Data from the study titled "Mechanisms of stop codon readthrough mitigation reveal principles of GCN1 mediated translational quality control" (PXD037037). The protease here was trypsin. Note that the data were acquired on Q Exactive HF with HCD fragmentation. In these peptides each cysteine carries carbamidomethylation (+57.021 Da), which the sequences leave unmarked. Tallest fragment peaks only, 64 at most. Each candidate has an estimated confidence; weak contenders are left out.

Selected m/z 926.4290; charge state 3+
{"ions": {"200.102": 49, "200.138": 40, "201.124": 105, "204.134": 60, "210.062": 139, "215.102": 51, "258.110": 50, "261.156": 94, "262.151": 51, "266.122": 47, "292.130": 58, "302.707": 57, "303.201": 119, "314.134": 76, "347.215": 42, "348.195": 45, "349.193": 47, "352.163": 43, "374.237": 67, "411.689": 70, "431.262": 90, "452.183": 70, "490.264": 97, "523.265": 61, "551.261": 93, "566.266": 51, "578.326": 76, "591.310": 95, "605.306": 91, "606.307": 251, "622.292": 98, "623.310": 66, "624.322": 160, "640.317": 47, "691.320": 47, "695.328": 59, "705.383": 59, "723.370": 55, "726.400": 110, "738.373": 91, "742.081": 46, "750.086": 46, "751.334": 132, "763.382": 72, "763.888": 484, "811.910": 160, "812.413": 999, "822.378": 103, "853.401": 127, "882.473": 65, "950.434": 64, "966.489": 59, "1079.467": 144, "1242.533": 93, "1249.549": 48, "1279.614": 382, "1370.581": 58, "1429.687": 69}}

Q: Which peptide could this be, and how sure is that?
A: GAHADVAEAQEYQQPTDIDFTTQGGK
Reliability: 99%
Other contenders: none

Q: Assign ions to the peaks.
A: y2 (204.134); y3 (261.156); b3 (266.122); PTD internal (314.134); b9^2 (411.689); b5 (452.183); y5 (490.264); b6 (551.261); y6 (591.310); b7 (622.292); y12^2 (640.317); y13-18^2 (695.328); y7 (738.373); b8 (751.334); b9 (822.378); y8 (853.401); b10 (950.434); y9 (966.489); b11 (1079.467); b12 (1242.533); y12 (1279.614); b13 (1370.581)

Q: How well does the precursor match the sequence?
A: By calculation the m/z is 926.4265, which means an error of +2.7 ppm.

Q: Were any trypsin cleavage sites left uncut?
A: No, none.

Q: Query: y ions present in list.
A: y2, y3, y5, y6, y7, y8, y9 and y12.

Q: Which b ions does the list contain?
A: b3, b5, b6, b7, b8, b9, b10, b11, b12 and b13.